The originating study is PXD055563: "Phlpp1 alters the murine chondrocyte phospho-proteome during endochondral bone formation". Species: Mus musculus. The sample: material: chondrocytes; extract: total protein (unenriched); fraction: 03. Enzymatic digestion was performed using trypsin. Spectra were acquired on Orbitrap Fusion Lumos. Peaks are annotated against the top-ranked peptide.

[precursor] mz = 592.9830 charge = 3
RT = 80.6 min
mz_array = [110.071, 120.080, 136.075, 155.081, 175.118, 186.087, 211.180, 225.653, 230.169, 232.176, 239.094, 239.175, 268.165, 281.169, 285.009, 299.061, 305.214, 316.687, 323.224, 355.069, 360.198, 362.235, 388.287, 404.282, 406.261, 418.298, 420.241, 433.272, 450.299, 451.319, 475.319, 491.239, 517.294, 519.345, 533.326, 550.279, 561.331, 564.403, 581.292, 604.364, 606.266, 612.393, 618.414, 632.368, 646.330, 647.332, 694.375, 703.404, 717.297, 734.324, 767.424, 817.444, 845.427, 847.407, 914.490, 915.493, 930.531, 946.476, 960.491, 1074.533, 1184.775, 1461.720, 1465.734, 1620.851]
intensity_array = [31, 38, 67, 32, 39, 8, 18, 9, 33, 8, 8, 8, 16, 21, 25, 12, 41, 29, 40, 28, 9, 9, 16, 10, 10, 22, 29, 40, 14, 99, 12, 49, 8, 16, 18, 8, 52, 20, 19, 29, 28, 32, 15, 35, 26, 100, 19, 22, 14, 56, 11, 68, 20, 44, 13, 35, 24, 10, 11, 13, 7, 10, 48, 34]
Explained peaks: 175.118: y1 +R; 360.198: y3 +GQ; 491.239: y4 +M; 606.266: y5 +D; 734.324: y6 +Q; 847.407: y7 +L; 960.491: y8 +L; 1074.533: y9 +N; 433.272: b1 +(tmtpro)-Q; 561.331: b2 +Q; 632.368: b3 +A; 703.404: b4 +A; 817.444: b5 +N; 930.531: b6 +L; 717.297: y6-NH3; 305.214: tag ion
Best candidate: (tmtpro)-QQAANLLQDMGQR
Match confidence: uncertain, 50%
Next best: (tmtpro)-QQAANLIQDMGQR (uncertain, 50%)
Measured neutral mass: 1775.927 Da